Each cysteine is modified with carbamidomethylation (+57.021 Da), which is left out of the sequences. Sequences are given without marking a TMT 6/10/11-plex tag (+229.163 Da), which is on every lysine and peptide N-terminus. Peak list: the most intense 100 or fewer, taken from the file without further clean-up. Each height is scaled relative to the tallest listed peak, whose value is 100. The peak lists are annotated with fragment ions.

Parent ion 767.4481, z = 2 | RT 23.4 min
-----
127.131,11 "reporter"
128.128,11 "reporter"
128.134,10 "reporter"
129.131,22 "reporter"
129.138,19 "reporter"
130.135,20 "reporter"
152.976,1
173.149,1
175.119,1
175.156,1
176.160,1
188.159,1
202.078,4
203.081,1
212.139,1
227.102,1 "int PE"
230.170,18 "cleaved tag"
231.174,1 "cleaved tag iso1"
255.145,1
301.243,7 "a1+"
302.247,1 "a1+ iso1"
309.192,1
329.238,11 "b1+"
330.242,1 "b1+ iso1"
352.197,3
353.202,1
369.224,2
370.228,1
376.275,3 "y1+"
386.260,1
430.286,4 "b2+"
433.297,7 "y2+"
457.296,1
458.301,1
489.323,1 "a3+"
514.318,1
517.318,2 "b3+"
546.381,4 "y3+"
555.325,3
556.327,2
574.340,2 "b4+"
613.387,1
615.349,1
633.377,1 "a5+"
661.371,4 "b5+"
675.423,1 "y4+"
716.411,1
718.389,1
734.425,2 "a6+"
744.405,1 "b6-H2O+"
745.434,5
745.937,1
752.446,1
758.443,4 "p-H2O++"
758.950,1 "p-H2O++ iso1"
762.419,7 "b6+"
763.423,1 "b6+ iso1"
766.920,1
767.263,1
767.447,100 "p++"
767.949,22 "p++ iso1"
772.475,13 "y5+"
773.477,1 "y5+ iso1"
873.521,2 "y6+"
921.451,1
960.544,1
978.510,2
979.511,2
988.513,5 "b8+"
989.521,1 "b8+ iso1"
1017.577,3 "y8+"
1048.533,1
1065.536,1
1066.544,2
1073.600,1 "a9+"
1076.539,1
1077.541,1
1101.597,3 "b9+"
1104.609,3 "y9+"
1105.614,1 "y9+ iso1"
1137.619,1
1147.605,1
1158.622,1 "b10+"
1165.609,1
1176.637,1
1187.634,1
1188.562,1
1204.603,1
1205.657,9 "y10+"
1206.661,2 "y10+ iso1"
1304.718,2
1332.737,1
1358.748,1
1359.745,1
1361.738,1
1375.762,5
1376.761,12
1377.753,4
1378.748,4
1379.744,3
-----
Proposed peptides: {"VTSGSTPEIGK": "99%"}
Mods: only the fixed ones
Chemical formula: C61[13C]8H118N14[15N]2O22
Matched intensity: 79%
Bonds covered: 10 of 10
From protein: Nucleotide sugar dehydrogenase (EU348_16750, A0A411DQT2)
Protein positions: 180-190
Residues the ladder does not order: none
Probable co-eluting peptide: VQGVSYDSVPPR, 2+, precursor 766.92. Ions: y1+ 175.119, y3+ 369.224, b2+ 457.296, b3+ 514.318, y5+ 555.325, b4+ 613.387, b7+ 978.510, b8+ 1065.536, y10+ 1076.539

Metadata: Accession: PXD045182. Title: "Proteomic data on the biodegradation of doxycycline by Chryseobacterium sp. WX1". Organism of origin: Chryseobacterium sp. P567. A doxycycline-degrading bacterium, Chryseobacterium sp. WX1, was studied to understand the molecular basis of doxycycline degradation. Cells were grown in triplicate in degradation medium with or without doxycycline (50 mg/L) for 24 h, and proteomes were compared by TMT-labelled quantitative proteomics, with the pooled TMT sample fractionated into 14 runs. Sample conditions: strain: WX1; material: cells; time: 24 h; medium: doxycycline degradation medium. Digested with trypsin. Mass spectrometer: Orbitrap Exploris 480. Fragmentation method: HCD.